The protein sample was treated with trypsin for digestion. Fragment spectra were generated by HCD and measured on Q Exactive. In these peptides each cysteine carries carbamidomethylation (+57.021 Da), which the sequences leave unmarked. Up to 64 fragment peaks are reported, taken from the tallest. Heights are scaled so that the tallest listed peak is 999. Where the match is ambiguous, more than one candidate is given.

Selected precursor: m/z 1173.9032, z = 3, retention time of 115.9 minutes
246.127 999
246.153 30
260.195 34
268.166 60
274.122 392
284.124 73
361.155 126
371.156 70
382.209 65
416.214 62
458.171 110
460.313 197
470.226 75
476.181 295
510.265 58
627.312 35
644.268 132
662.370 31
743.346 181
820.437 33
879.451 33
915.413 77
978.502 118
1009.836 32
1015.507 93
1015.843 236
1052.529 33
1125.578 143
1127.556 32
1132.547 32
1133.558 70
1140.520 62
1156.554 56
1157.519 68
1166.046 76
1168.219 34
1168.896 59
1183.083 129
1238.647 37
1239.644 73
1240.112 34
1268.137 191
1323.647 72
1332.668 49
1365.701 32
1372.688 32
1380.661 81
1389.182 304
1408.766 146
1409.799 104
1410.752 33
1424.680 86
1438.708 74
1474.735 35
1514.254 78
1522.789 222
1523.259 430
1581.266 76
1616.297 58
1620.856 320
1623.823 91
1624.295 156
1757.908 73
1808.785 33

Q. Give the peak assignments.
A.
y2 +IK: 260.195
y4 +SI: 460.313
y6 +SD: 662.370
y7 2+ +T: 382.209
y8 +G: 820.437
y10 +GT: 978.502
y11 +F: 1125.578
y12 +I: 1238.647
y14 +GL: 1408.766
y16 +PD: 1620.856
y17 +H: 1757.908
y17 2+: 879.451
y20 2+ +AQF: 1052.529
y21 2+ +C: 1132.547
y22 2+ +T: 1183.083
y23 2+ +L: 1239.644
y24 2+ +G: 1268.137
y26 2+ +NQ: 1389.182
y27 2+ +V: 1438.708
y29 2+ +PA: 1522.789
b2 +CI: 274.122
b3 +S: 361.155
b4 +D: 476.181
b6 +PA: 644.268
b7 +V: 743.346
y25-NH3 2+: 1323.647
y26-NH3 2+: 1380.661
y29-NH3 2+: 1514.254
b4-H2O: 458.171
a2: 246.127
precursor-NH3 3+: 1168.219
internal-PAV: 268.166
internal-DPA: 284.124
internal-SDPA: 371.156
internal-PAVNQ: 510.265

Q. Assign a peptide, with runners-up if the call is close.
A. CISDPAVNQGLTCAQFHPDGLIFGTGTSDSIIK
Conf.: 0.99

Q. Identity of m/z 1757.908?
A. m/z: 1757.908 | Ion: y17 | Description: the last 17 residues (HPDGLIFGTGTSDSIIK), charge 1+

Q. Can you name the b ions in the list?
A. b2, b3, b4, b6 and b7.